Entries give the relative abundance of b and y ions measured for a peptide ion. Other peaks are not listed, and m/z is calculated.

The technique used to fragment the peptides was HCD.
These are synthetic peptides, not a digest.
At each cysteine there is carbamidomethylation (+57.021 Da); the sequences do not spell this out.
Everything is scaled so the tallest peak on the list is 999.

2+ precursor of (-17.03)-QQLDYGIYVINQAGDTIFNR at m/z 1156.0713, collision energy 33
175.119	130	y1
240.098	300	b2
289.162	150	y2
353.182	290	b3
436.230	320	y3
468.209	879	b4
549.314	100	y4
631.272	450	b5
650.362	340	y5
688.294	999	b6
765.389	50	y6
801.378	350	b7
822.410	270	y7
893.448	240	y8
964.441	110	b8
1021.506	120	y9
1063.510	30	b9
1135.549	480	y10
1248.633	430	y11
1347.702	260	y12
1510.765	420	y13
1623.849	40	y14
1680.870	100	y15
1843.934	10	y16

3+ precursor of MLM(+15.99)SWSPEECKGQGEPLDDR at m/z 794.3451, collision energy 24
175.119	60	y1
245.132	170	b2
290.146	190	y2
308.158	40	y5(2+)
392.167	230	b3
479.199	90	b4
557.778	50	y10(2+)
615.310	240	y5
637.793	50	y11(2+)
665.279	80	b5
702.315	40	y12(2+)
752.311	120	b6
766.836	30	y13(2+)
801.374	140	y7
815.362	649	y14(2+)
858.878	999	y15(2+)
929.432	40	y8
951.918	240	y16(2+)
986.454	110	y9
995.434	729	y17(2+)
1068.952	370	y18(2+)
1125.494	40	y19(2+)

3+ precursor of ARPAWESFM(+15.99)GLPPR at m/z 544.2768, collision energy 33
175.119	360	y1
185.116	90	y3(2+)
228.146	120	b2
272.172	120	y2
356.182	70	b6(2+)
369.224	999	y3
396.235	110	b4
399.698	50	b7(2+)
417.221	20	y7(2+)
482.309	80	y4
539.330	759	y5
546.750	30	b9(2+)
582.315	170	b5
686.365	260	y6
711.357	240	b6
780.393	220	y13(2+)
798.389	300	b7
833.434	40	y7
920.466	40	y8
945.458	210	b8
1149.515	110	b10